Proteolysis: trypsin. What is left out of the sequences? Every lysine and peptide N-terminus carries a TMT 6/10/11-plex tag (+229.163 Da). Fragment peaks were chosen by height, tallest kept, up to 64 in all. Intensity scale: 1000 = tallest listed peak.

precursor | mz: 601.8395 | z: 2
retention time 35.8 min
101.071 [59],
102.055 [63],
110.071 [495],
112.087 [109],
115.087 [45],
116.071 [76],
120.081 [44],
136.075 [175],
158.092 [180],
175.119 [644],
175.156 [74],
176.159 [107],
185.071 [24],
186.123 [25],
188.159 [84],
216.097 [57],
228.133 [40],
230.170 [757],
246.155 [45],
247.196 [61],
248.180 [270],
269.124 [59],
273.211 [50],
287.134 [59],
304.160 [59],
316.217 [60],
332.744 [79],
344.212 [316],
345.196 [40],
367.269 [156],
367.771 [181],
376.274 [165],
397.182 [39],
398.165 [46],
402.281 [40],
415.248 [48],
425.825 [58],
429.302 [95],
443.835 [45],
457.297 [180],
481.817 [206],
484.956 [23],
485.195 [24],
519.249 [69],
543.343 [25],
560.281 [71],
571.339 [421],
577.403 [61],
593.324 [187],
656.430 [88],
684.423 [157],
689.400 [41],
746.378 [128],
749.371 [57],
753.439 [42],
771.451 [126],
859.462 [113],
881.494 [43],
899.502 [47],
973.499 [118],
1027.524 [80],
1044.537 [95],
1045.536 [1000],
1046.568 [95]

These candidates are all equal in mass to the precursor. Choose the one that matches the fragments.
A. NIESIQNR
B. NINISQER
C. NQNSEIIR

NINISQER, candidate B. Count of matched b and y ions: 5 for A, 10 for B and 3 for C.

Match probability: 0.99
Marked peaks:
mz,ion
101.071,imm. Q
102.055,imm. E
112.087,imm. R-NH3
158.092,y1-NH3
175.119,y1
230.170,intact tag
287.134,y2-NH3
304.160,y2
316.217,a1
344.212,b1
429.302,a2
457.297,b2
519.249,y4
543.343,a3
571.339,b3
593.324,prec-NH3++
656.430,a4
684.423,b4
746.378,y6
753.439,b5-H2O
771.451,b5
859.462,y7